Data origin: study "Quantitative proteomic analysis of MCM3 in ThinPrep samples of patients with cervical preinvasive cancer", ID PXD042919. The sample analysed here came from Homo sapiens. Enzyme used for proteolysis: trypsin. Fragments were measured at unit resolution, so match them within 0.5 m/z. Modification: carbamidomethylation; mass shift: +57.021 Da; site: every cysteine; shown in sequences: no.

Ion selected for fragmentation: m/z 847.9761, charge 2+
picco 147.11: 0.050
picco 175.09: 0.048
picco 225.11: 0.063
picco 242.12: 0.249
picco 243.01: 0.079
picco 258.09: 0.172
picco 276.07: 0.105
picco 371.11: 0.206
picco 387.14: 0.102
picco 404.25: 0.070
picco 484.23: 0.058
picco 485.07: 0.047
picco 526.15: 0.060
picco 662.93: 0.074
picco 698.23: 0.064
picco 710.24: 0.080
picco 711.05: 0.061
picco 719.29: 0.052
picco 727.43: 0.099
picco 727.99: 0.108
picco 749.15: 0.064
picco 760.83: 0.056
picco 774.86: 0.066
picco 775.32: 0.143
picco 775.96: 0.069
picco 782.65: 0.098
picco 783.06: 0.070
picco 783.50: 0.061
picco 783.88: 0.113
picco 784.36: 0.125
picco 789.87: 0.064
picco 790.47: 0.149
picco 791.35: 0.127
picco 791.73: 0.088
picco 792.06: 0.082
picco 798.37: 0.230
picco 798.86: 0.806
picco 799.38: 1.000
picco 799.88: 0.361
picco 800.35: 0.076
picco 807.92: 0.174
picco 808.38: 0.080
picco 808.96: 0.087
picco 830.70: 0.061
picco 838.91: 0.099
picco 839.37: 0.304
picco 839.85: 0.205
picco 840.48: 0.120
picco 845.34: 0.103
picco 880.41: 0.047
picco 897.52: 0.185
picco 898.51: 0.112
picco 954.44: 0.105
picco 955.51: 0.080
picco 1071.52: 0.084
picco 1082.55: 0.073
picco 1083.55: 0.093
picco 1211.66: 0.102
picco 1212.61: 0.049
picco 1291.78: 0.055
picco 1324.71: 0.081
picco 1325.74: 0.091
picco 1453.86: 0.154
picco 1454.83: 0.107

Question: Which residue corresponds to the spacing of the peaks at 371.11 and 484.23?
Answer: Here the gap is 113.12, a match for leucine or isoleucine (L/I) with its residue mass of 113.08.

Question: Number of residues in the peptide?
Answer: 14 amino acid residues.

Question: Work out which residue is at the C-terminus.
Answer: Lysine (K).

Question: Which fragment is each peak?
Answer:
ion	m/z
y1+	147.11
y2+	276.07
y3+	404.25
y7+	798.37
y8+	954.44
y9+	1082.55
y10+	1211.66
y11+	1324.71
y11++	662.93
y12+	1453.86
y12++	727.43
y13++	791.73
b2+	242.12
b3+	371.11
b4+	484.23
b7+	897.52
b11+	1291.78
b13++	774.86
y2-H2O+	258.09
y3-NH3+	387.14
b2-NH3+	225.11
b7-NH3+	880.41
precursor-H2O++	839.37
b7+ iso1	898.51
y8+ iso1	955.51
y10+ iso1	1212.61
y12+ iso1	1454.83

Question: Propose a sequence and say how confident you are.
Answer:
  IQELEKRPPTVQEK: firm

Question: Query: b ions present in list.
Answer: b2, b3, b4, b7, b11 and b13.

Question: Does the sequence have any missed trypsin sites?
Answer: Count: 1. Location: after K6.

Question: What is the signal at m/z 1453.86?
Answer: m/z 1453.86, ion y12+, the last 12 residues (ELEKRPPTVQEK), charge 1+.